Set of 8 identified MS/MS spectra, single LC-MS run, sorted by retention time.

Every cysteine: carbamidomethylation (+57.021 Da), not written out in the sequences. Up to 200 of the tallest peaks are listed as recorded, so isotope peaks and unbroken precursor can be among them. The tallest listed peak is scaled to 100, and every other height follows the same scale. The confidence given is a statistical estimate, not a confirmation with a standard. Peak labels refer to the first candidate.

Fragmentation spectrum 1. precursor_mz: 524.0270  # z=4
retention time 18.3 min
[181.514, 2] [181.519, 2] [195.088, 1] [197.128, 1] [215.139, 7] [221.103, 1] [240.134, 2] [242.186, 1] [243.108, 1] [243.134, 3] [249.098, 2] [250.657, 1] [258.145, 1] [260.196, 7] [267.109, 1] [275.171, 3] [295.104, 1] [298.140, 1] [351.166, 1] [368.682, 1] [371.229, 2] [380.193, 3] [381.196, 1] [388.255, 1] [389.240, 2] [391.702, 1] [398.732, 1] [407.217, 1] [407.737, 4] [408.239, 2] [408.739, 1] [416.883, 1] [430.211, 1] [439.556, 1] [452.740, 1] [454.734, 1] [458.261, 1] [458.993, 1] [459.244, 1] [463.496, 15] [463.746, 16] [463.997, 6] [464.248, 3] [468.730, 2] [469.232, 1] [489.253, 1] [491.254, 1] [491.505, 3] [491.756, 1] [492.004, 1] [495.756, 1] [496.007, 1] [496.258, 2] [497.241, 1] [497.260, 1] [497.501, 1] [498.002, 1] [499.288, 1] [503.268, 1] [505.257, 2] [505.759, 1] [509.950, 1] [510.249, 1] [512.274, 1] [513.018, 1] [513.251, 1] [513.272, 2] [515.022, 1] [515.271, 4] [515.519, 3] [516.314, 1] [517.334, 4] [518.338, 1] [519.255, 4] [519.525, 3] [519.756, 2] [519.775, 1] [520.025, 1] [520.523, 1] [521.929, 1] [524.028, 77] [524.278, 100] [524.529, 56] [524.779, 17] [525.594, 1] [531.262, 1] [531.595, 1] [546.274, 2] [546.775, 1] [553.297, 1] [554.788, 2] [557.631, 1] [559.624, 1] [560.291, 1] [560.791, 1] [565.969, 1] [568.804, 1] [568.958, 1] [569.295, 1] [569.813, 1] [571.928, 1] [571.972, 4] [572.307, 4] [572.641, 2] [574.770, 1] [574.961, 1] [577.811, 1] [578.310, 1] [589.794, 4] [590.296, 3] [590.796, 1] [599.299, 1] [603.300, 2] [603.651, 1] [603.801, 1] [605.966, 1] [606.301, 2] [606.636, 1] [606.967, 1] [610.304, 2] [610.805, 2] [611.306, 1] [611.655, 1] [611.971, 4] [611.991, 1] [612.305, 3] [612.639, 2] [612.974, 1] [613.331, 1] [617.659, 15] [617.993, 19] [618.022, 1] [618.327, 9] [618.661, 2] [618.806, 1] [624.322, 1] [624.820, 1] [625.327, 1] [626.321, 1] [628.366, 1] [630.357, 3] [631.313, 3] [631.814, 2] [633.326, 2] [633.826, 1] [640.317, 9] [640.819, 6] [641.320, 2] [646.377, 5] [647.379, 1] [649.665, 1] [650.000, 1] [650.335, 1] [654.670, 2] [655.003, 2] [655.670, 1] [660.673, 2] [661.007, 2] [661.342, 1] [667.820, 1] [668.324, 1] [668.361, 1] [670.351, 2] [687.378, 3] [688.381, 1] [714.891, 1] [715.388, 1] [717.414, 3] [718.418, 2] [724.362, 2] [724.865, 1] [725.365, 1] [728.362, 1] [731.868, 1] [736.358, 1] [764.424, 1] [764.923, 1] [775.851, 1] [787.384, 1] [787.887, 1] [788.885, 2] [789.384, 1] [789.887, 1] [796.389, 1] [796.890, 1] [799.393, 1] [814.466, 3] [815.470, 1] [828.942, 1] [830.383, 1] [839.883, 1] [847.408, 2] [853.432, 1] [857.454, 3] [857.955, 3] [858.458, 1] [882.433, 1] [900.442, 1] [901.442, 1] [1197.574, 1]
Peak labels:
| m/z | ion |
|---|---|
| 195.09 | int HG |
| 215.14 | a2 |
| 240.13 | int EK-H2O |
| 242.19 | y2-H2O |
| 243.13 | b2 |
| 249.10 | int EH-H2O |
| 250.66 | y4-NH3^2 |
| 258.15 | int EK |
| 260.20 | y2 |
| 267.11 | int EH |
| 298.14 | int PAE |
| 371.23 | y3-H2O |
| 380.19 | b3 |
| 381.20 | b3 isotope |
| 389.24 | y3 |
| 398.73 | y7-H2O^2 |
| 407.74 | y7^2 |
| 408.24 | y7^2 isotope |
| 408.74 | y7^2 2nd isotope |
| 458.26 | y8^2 |
| 459.24 | b8-NH3^2 |
| 463.50 | y16^4 |
| 463.75 | y16^4 isotope |
| 464.00 | y16^4 2nd isotope |
| 464.25 | y16^4 3rd isotope |
| 495.76 | y17^4 |
| 496.01 | y17^4 isotope |
| 496.26 | y17^4 2nd isotope |
| 509.95 | y13^3 |
| 517.33 | y4 |
| 518.34 | y4 isotope |
| 519.53 | precursor-H2O^4 |
| 519.78 | precursor-NH3^4 |
| 520.03 | precursor-NH3^4 isotope |
| 524.03 | precursor^4 |
| 524.28 | precursor^4 isotope |
| 524.53 | precursor^4 2nd isotope |
| 524.78 | precursor^4 3rd isotope |
| 568.96 | b15^3 |
| 569.30 | b15^3 isotope |
| 571.97 | y15^3 |
| 572.31 | y15^3 isotope |
| 572.64 | y15^3 2nd isotope |
| 589.79 | b10^2 |
| 590.30 | b10^2 isotope |
| 590.80 | b10^2 2nd isotope |
| 611.97 | b16^3 |
| 612.31 | b16^3 isotope |
| 612.64 | b16^3 2nd isotope |
| 612.97 | b16^3 3rd isotope |
| 617.66 | y16^3 |
| 617.99 | y16^3 isotope |
| 618.33 | y16^3 2nd isotope |
| 618.66 | y16^3 3rd isotope |
| 628.37 | y5-H2O |
| 631.31 | b11-H2O^2 |
| 631.81 | b11-H2O^2 isotope |
| 640.32 | b11^2 |
| 640.82 | b11^2 isotope |
| 641.32 | b11^2 2nd isotope |
| 646.38 | y5 |
| 647.38 | y5 isotope |
| 649.67 | b17^3 |
| 650.00 | b17^3 isotope |
| 650.34 | b17^3 2nd isotope |
| 660.67 | y17^3 |
| 661.01 | y17^3 isotope |
| 661.34 | y17^3 2nd isotope |
| 668.36 | int PAEKEL |
| 714.89 | y12^2 |
| 715.39 | y12^2 isotope |
| 717.41 | y6 |
| 718.42 | y6 isotope |
| 724.36 | b13^2 |
| 724.87 | b13^2 isotope |
| 725.37 | b13^2 2nd isotope |
| 764.42 | y13^2 |
| 764.92 | y13^2 isotope |
| 788.89 | b14^2 |
| 789.38 | b14^2 isotope |
| 789.89 | b14^2 2nd isotope |
| 814.47 | y7 |
| 815.47 | y7 isotope |
| 828.94 | y14^2 |
| 857.45 | y15^2 |
| 857.96 | y15^2 isotope |
| 858.46 | y15^2 2nd isotope |
Peptide call: LEHGEVIRDETPAEKELK
Posterior probability: 99%
Formula: C90H149N25O32
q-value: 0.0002

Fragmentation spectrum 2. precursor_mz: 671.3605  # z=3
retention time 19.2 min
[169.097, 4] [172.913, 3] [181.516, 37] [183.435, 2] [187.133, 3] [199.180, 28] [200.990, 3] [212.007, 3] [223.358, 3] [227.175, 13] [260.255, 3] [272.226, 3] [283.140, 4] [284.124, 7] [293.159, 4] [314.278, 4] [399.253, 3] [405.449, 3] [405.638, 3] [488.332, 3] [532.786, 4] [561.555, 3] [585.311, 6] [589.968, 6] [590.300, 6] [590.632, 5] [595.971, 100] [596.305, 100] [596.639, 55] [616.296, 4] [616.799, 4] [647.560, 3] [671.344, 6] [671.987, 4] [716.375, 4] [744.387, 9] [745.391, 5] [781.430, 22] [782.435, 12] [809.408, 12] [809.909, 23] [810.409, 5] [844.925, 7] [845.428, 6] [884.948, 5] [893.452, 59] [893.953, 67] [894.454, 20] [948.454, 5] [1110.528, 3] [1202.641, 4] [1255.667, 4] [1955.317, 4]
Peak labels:
| m/z | ion |
|---|---|
| 199.18 | a2 |
| 227.18 | b2 |
| 284.12 | int PAD |
| 595.97 | y18^3 |
| 596.31 | y18^3 isotope |
| 596.64 | y18^3 2nd isotope |
| 716.38 | y14^2 |
| 744.39 | y8 |
| 745.39 | y8 isotope |
| 809.41 | y16^2 |
| 809.91 | y16^2 isotope |
| 810.41 | y16^2 2nd isotope |
| 844.93 | y17^2 |
| 845.43 | y17^2 isotope |
| 893.45 | y18^2 |
| 893.95 | y18^2 isotope |
| 894.45 | y18^2 2nd isotope |
| 1202.64 | y12 |
Peptide call: ILPADATQTQTKGPSPASTK
Posterior probability: 90%
Formula: C86H146N24O31
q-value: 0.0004

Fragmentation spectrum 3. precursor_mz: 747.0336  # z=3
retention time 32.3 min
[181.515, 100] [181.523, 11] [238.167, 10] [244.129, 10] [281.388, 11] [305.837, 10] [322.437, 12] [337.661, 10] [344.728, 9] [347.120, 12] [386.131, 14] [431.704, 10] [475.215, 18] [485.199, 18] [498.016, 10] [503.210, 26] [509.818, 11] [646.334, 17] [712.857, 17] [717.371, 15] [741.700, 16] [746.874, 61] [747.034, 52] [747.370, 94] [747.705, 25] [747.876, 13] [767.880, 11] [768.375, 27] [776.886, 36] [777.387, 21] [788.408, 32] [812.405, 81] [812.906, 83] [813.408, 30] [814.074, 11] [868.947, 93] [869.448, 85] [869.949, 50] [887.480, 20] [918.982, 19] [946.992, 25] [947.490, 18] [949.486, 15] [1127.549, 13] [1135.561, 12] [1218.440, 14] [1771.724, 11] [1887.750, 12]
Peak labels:
| m/z | ion |
|---|---|
| 244.13 | int SGV |
| 347.12 | b4 |
| 386.13 | b5-H2O |
| 475.22 | a6 |
| 485.20 | b6-H2O |
| 503.21 | b6 |
| 646.33 | y6 |
| 712.86 | y14^2 |
| 717.37 | y7 |
| 747.03 | precursor^3 |
| 747.37 | precursor^3 isotope |
| 747.71 | precursor^3 2nd isotope |
| 767.88 | y15-H2O^2 |
| 768.38 | y15-NH3^2 |
| 776.89 | y15^2 |
| 777.39 | y15^2 isotope |
| 788.41 | y8 |
| 812.41 | y16^2 |
| 812.91 | y16^2 isotope |
| 813.41 | y16^2 2nd isotope |
| 868.95 | y17^2 |
| 869.45 | y17^2 isotope |
| 869.95 | y17^2 2nd isotope |
| 887.48 | y9 |
| 946.99 | y19^2 |
| 947.49 | y19^2 isotope |
| 1135.56 | y11-NH3 |
Peptide call: GSDSGVLAQSANQHVAAGVSPMR
Posterior probability: 90%
Formula: C91H151N31O33S
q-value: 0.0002

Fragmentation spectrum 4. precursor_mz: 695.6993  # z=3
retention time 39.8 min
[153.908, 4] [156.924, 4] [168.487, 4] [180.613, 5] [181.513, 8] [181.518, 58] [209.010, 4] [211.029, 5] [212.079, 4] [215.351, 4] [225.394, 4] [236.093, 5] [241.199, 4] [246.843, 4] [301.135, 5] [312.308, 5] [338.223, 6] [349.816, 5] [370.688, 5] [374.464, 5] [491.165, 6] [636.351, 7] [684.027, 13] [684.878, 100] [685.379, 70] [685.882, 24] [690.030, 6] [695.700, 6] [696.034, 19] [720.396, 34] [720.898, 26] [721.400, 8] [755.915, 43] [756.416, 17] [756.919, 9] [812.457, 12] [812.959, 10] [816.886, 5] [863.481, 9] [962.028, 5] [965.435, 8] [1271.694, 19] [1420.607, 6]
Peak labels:
| m/z | ion |
|---|---|
| 636.35 | y12^2 |
| 684.88 | y13^2 |
| 685.38 | y13^2 isotope |
| 685.88 | y13^2 2nd isotope |
| 690.03 | precursor-NH3^3 |
| 695.70 | precursor^3 |
| 720.40 | y14^2 |
| 720.90 | y14^2 isotope |
| 721.40 | y14^2 2nd isotope |
| 755.92 | y15^2 |
| 756.42 | y15^2 isotope |
| 756.92 | y15^2 2nd isotope |
| 812.46 | y16^2 |
| 812.96 | y16^2 isotope |
| 1271.69 | y12 |
Peptide call: SDGTTLAAPPSADTVKEAVVR
Posterior probability: 90%
Formula: C88H149N25O33
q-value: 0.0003

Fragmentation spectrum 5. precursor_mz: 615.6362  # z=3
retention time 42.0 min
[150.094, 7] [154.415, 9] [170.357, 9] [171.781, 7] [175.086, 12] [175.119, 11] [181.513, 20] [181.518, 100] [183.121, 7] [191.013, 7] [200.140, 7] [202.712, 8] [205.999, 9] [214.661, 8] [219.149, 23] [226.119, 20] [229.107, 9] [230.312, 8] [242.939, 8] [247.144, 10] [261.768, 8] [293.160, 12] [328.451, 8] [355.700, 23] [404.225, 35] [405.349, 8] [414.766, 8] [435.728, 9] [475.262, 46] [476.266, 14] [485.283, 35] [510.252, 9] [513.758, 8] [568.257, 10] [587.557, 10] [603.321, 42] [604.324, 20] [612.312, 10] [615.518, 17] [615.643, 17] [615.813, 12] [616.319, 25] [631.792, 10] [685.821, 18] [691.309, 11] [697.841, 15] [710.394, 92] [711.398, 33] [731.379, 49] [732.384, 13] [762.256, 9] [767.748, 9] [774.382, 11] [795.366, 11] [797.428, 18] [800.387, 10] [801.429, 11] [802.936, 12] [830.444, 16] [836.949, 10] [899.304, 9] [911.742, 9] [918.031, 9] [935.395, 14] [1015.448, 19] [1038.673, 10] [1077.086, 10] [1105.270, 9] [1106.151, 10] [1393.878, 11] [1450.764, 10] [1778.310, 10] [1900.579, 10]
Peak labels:
| m/z | ion |
|---|---|
| 175.12 | y1 |
| 219.15 | a2 |
| 247.14 | b2 |
| 355.70 | y7^2 |
| 485.28 | y5 |
| 612.31 | y12-H2O^2 |
| 691.31 | b8 |
| 710.39 | y7 |
| 711.40 | y7 isotope |
| 797.43 | y8 |
| 935.40 | b10 |
Peptide call: FVGAGDGSPM[+15.9949]LSPQPAAAR
Posterior probability: 90%
Formula: C79H125N23O26S
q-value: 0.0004

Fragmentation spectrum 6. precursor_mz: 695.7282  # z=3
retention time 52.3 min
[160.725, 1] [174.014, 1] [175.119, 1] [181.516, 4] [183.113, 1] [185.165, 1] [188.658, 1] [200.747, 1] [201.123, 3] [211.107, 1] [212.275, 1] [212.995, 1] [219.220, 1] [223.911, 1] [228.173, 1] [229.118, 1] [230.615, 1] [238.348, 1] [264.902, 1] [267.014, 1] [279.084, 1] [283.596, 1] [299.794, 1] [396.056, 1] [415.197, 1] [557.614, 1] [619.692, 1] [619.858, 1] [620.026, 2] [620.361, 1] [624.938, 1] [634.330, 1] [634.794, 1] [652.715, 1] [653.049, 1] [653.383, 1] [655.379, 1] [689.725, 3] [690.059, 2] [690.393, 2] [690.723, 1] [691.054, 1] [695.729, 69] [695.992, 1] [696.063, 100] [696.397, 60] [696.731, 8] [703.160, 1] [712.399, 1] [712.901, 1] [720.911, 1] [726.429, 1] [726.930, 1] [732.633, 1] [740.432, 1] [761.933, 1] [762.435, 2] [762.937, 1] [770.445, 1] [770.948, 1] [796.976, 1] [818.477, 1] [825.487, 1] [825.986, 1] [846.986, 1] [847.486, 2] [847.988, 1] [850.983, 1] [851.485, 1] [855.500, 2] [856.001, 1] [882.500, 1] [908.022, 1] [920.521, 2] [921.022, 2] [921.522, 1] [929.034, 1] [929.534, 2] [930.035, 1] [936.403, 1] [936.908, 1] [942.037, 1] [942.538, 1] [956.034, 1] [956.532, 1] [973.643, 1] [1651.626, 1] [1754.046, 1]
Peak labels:
| m/z | ion |
|---|---|
| 175.12 | y1 |
| 201.12 | a2 |
| 211.11 | b2-H2O |
| 229.12 | b2 |
| 415.20 | b4-H2O |
| 619.69 | y17^3 |
| 619.86 | y11-NH3^2 |
| 634.33 | y6 |
| 652.72 | y18^3 |
| 653.05 | y18^3 isotope |
| 653.38 | y18^3 2nd isotope |
| 655.38 | y12-NH3^2 |
| 689.73 | precursor-H2O^3 |
| 690.06 | precursor-H2O^3 isotope |
| 690.39 | precursor-H2O^3 2nd isotope |
| 690.72 | precursor-H2O^3 3rd isotope |
| 695.73 | precursor^3 |
| 696.06 | precursor^3 isotope |
| 696.40 | precursor^3 2nd isotope |
| 696.73 | precursor^3 3rd isotope |
| 712.40 | y13-NH3^2 |
| 712.90 | y13-NH3^2 isotope |
| 720.91 | y13^2 |
| 726.43 | b13^2 |
| 726.93 | b13^2 isotope |
| 761.93 | y14-NH3^2 |
| 770.45 | y14^2 |
| 818.48 | y15-NH3^2 |
| 846.99 | y16-NH3^2 |
| 847.49 | y16-NH3^2 isotope |
| 847.99 | y16-NH3^2 2nd isotope |
| 855.50 | y16^2 |
| 856.00 | y16^2 isotope |
| 882.50 | b17^2 |
| 920.52 | y17-NH3^2 |
| 921.02 | y17-NH3^2 isotope |
| 921.52 | y17-NH3^2 2nd isotope |
| 929.03 | y17^2 |
| 929.53 | y17^2 isotope |
| 930.04 | y17^2 2nd isotope |
| 956.03 | b18^2 |
| 956.53 | b18^2 isotope |
Peptide call: EVFGLVNALRPVRPGASFR
Posterior probability: 90%
Formula: C95H153N29O24
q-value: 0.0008

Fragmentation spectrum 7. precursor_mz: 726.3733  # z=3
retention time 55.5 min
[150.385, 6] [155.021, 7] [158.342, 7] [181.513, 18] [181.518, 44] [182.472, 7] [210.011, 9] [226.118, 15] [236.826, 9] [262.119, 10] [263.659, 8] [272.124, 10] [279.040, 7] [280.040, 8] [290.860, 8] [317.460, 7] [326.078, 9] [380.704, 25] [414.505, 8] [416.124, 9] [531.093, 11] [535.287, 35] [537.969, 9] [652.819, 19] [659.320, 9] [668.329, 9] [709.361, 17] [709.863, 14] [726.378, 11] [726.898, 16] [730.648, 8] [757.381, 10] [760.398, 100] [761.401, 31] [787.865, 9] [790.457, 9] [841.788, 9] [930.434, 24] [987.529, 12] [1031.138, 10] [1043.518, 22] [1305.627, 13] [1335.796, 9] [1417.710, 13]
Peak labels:
| m/z | ion |
|---|---|
| 226.12 | int PQ |
| 262.12 | int FN |
| 272.12 | b3 |
| 380.70 | y6^2 |
| 535.29 | y4 |
| 652.82 | b12^2 |
| 709.36 | b13^2 |
| 709.86 | b13^2 isotope |
| 726.38 | precursor^3 |
| 760.40 | y6 |
| 761.40 | y6 isotope |
| 930.43 | b9 |
| 987.53 | y8 |
| 1043.52 | b10 |
| 1417.71 | b13 |
Peptide call: AAEIKNGMDIFNIPQPQYK
Posterior probability: 90%
Formula: C98H153N25O29S
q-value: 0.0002

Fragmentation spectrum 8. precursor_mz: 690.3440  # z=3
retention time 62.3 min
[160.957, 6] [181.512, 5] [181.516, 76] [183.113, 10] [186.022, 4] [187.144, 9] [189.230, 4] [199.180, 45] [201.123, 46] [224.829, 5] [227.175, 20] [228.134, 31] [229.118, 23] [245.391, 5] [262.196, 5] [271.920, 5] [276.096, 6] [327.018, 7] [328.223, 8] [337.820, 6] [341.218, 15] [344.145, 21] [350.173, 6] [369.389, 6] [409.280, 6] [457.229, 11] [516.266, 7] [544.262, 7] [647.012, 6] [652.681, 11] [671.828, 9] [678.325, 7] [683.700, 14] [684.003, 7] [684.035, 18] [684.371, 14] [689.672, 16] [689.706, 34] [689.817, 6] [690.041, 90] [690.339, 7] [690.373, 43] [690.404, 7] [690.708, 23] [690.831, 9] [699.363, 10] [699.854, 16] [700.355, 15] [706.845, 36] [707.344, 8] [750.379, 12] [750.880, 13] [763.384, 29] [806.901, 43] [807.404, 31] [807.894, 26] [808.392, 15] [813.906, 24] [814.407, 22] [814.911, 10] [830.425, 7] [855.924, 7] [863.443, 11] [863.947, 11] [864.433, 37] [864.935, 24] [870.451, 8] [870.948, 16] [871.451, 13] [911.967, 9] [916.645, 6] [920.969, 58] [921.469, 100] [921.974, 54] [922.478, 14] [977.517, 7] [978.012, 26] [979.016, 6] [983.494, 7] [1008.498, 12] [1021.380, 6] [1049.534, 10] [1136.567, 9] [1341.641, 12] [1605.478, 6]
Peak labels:
| m/z | ion |
|---|---|
| 201.12 | a2 |
| 229.12 | b2 |
| 344.15 | b3 |
| 457.23 | b4 |
| 516.27 | y9-H2O^2 |
| 544.26 | b5 |
| 690.34 | precursor^3 |
| 706.85 | y12^2 |
| 707.34 | y12^2 isotope |
| 763.38 | y13^2 |
| 806.90 | y14^2 |
| 807.40 | y14^2 isotope |
| 863.44 | y15^2 |
| 863.95 | y15^2 isotope |
| 1049.53 | y9 |
| 1341.64 | y11 |
Peptide call: DLDISIAYEFEGERGQVK
Posterior probability: 90%
Formula: C91H141N23O32
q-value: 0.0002

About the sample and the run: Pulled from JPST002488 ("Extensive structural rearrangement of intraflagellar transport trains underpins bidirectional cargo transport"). The sample originates from Chlamydomonas reinhardtii. The study determines the structure of retrograde intraflagellar transport trains in Chlamydomonas cilia using cryo-electron tomography and in situ cross-linking mass spectrometry. Cilia from a temperature-sensitive dynein-2 mutant, shifted to the restrictive temperature to enrich retrograde trains, were cross-linked with DSSO during deciliation. Size-exclusion fractions of the digest were analysed by LC-MS in two independent preparations. Recorded for this sample: strain: CC-4422 (dhc1b-3, mt+); genotype: dhc1b-3 temperature-sensitive dynein-2 heavy chain mutant; material: cilia; treatment: 34 °C for 10 hours, in situ DSSO cross-linking; medium: Tris-acetate-phosphate (TAP); extract: DSSO cross-linked peptides, size exclusion chromatography fraction; fraction: SEC C4. Protease used: trypsin. Mass spectrometer: Orbitrap Eclipse.